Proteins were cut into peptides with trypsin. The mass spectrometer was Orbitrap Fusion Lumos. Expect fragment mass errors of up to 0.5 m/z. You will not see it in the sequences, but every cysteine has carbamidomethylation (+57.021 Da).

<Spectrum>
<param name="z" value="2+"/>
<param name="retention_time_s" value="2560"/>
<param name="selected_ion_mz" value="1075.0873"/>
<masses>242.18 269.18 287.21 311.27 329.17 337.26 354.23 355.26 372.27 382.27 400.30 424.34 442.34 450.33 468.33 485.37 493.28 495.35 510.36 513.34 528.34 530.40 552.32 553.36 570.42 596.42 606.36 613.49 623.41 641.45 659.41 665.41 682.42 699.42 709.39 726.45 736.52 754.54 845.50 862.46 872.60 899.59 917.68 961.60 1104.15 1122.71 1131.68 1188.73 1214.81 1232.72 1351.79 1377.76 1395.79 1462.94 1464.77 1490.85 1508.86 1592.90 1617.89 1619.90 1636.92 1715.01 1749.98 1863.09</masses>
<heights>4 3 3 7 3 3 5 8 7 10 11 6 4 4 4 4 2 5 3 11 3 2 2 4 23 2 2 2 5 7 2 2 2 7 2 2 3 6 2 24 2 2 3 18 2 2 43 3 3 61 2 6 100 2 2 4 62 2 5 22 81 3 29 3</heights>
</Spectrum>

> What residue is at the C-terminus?
R, arginine.

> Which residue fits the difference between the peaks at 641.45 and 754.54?
The spacing comes out at 113.09. That corresponds to leucine or isoleucine (L/I), residue mass 113.08.

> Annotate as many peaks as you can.
y6 = 570.42 | y7 = 699.42 | y8 = 862.46 | y9 = 961.60 | y11 = 1131.68 | y12 = 1232.72 | y13 = 1395.79 | y14 = 1508.86 | y15 = 1636.92 | y16 = 1749.98 | y17 = 1863.09 | b4 = 287.21 | b5 = 400.30 | b7 = 641.45 | b8 = 754.54 | b9 = 917.68 | b12 = 1188.73 | y6-H2O = 552.32 | y6-NH3 = 553.36 | y7-NH3 = 682.42 | y8-NH3 = 845.50 | y12-H2O = 1214.81 | y13-H2O = 1377.76 | y14-H2O = 1490.85 | b4-H2O = 269.18 | b5-H2O = 382.27 | b7-H2O = 623.41 | b8-H2O = 736.52 | b9-H2O = 899.59 | a5 = 372.27 | a6 = 485.37 | a7 = 613.49 | a8 = 726.45 | y5 or b6 = 513.34 | b16-NH3 or y15-NH3 = 1619.90

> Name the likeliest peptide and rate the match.
AGASLIQLYTGLVYEGPGLAR
Estimated confidence: confident
Runners-up: none found